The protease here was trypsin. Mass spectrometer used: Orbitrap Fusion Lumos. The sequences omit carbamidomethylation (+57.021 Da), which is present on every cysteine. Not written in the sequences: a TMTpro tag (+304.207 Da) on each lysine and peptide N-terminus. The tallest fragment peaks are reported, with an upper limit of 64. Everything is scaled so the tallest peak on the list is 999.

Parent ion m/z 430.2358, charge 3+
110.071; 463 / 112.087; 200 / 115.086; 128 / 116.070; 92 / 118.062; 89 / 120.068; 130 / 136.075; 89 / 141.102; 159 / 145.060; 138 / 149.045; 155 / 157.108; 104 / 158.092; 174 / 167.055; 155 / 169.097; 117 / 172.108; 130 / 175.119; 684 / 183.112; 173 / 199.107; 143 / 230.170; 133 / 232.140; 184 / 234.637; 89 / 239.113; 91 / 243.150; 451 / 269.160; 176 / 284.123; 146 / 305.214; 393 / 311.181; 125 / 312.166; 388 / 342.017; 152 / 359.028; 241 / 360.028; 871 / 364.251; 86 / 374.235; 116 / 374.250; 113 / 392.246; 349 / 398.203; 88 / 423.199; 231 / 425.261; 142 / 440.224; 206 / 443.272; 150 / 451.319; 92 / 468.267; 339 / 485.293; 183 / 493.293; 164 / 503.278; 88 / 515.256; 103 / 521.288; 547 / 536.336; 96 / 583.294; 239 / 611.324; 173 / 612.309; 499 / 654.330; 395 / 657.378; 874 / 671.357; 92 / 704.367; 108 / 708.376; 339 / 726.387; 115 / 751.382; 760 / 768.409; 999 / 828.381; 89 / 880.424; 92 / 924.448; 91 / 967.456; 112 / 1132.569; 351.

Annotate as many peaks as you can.
y7	768.409
y7-NH3	751.382
y1	175.119
b2	521.288
y4^2+	243.150
y6-NH3	654.330
tag ion	305.214
y3-NH3	312.166
b1	392.246
y4-NH3	468.267
y5-NH3	583.294
y8-H2O^2+	440.224
R-NH3 immonium	112.087
y2	232.140
y4	485.293
y1-NH3	158.092
a2	493.293
PA-CO internal	141.102
PAD internal	284.123
y3-H2O	311.181
PA internal	169.097
y1-H2O	157.108
y8-NH3	880.424
y6	671.357
y4-NH3^2+	234.637
b2-H2O	503.278
a1	364.251

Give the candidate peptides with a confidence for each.
SEPADRPGR
Confidence: 0.99
Other candidates: none

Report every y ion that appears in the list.
y1, y2, y4, y6 and y7.